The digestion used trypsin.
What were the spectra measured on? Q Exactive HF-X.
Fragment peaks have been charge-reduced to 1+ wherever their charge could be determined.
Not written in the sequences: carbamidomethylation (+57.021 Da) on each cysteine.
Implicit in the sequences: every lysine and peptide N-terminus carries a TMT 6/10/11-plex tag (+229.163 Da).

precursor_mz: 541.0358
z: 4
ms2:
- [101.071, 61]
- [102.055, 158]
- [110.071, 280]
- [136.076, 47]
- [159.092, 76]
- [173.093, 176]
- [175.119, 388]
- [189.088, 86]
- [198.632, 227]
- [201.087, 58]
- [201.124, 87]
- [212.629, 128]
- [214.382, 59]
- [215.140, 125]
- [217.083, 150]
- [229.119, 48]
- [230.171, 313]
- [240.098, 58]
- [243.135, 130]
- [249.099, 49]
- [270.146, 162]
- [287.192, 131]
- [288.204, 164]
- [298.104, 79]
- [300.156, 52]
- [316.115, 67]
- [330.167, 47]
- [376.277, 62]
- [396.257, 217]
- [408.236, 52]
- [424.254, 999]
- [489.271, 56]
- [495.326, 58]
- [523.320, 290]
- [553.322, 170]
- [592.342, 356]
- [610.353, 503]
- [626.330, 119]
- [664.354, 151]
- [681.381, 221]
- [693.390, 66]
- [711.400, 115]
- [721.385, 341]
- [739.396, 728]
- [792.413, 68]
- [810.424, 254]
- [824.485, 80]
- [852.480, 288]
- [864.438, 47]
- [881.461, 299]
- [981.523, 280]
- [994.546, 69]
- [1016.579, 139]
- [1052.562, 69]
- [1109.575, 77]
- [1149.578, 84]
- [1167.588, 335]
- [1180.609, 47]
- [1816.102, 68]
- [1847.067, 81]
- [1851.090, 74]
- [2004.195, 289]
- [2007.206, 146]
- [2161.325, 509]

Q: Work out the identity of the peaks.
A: 101.071 imm(Q), 102.055 imm(E), 110.071 imm(H), 173.093 int EA-CO, 175.119 y1, 189.088 int SE-CO, 201.087 int EA, 201.124 int DL-CO, 212.629 b2 2+, 215.140 int EL-CO, 217.083 int SE, 229.119 int DL, 230.171 whole tag, 243.135 int EL, 287.192 b1, 288.204 y2, 298.104 int EAD-H2O, 300.156 int ADL, 316.115 int EAD, 330.167 int SEL, 396.257 a2, 408.236 y3-NH3, 424.254 b2, 495.326 a3, 523.320 b3, 553.322 y4, 592.342 b4-H2O, 610.353 b4, 664.354 y5-NH3, 681.381 y5, 711.400 a5, 721.385 b5-H2O, 739.396 b5, 792.413 y6-H2O, 810.424 y6, 824.485 a6, 852.480 b6, 864.438 y7-NH3, 881.461 y7, 981.523 b7, 994.546 y8, 1052.562 b8, 1109.575 y9, 1149.578 b9-H2O, 1167.588 b9, 1180.609 y10

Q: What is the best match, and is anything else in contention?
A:
#1 GHVSELEADLAEQQHLR: 99%

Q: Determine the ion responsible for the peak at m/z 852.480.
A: The annotation at m/z 852.480 is b6, which stands for the first 6 residues (GHVSEL), charge 1+.

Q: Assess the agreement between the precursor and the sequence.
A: Calc. m/z 541.0354, error +0.7 ppm.

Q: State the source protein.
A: Huntingtin-interacting protein 1 (HIP1, O00291), residues 407 to 423.